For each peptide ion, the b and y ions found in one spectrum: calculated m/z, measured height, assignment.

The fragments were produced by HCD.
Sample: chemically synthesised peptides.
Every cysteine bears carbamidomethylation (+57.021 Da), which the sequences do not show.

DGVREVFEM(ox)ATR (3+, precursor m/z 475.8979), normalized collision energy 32
173.056	45	b(2)
174.106	1	y(3)^2
175.119	95	y(1)
247.623	5	y(4)^2
276.167	35	y(2)
312.145	3	y(5)^2
328.672	3	b(6)^2
347.204	73	y(3)
385.679	7	y(6)^2
402.206	6	b(7)^2
428.225	11	b(4)
435.213	6	y(7)^2
494.239	62	y(4)
540.245	3	b(9)^2
557.268	81	b(5)
577.785	10	y(9)^2
623.282	42	y(5)
627.319	12	y(10)^2
655.830	4	y(11)^2
656.336	100	b(6)
770.350	18	y(6)
803.405	36	b(7)
869.419	1	y(7)
932.447	10	b(8)

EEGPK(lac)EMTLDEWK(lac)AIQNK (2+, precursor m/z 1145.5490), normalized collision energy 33
147.113	23	y(1)
259.092	13	b(2)
261.156	60	y(2)
389.214	46	y(3)
502.298	75	y(4)
573.336	100	y(5)
773.452	43	y(6)
1088.573	16	y(8)
1203.600	48	y(9)
1417.732	41	y(11)
1548.773	36	y(12)
1677.815	21	y(13)

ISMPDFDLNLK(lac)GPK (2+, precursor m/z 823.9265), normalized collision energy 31
147.113	53	y(1)
201.123	44	b(2)
301.187	22	y(3)
332.164	3	b(3)
429.217	15	b(4)
501.303	40	y(4)
614.387	10	y(5)
658.348	72	y(11)^2
723.869	25	y(12)^2
728.430	8	y(6)
841.514	39	y(7)
956.541	28	y(8)
1103.609	35	y(9)
1218.636	43	y(10)
1315.689	100	y(11)

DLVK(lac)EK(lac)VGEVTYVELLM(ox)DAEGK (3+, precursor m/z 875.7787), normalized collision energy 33
147.113	100	y(1)
204.134	45	y(2)
229.118	79	b(2)
519.241	38	y(5)
528.303	26	b(4)
657.345	31	b(5)
666.276	40	y(6)
779.360	37	y(7)
1021.487	41	y(9)
1120.555	34	y(10)